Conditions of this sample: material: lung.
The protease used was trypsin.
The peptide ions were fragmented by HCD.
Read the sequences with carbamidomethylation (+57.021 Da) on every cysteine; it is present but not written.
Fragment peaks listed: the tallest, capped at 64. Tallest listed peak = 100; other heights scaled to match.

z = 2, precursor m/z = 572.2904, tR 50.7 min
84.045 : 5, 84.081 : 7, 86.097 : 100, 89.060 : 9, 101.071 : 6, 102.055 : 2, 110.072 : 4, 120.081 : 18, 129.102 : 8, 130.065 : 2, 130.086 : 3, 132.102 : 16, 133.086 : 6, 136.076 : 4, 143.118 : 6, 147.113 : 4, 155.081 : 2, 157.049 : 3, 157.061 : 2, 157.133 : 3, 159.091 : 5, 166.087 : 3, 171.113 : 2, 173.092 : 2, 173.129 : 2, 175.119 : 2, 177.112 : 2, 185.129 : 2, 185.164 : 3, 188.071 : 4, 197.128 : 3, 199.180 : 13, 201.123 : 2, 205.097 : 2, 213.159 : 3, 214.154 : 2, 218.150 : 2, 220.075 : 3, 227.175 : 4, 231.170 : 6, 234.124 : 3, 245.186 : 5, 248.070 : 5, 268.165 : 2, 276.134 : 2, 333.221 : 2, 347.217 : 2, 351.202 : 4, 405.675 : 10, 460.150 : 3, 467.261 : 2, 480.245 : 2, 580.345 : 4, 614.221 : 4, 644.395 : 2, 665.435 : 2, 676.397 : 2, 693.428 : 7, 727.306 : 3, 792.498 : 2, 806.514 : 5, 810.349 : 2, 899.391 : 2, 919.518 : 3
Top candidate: CSPDPGLTALL (80%); none of these (20%)
Peak annotations: 86.097 [immonium L/I], 132.102 [y_1], 143.118 [internal-GL-CO], 155.081 [internal-PG], 157.133 [internal-AL-CO], 171.113 [internal-GL], 173.092 [internal-TA], 185.129 [internal-AL], 220.075 [a_2], 227.175 [y_2-H2O], 245.186 [y_2], 248.070 [b_2], 268.165 [internal-PGL], 460.150 [b_4], 480.245 [internal-PDPGL], 614.221 [b_6], 727.306 [b_7], 810.349 [b_8-H2O], 899.391 [b_9]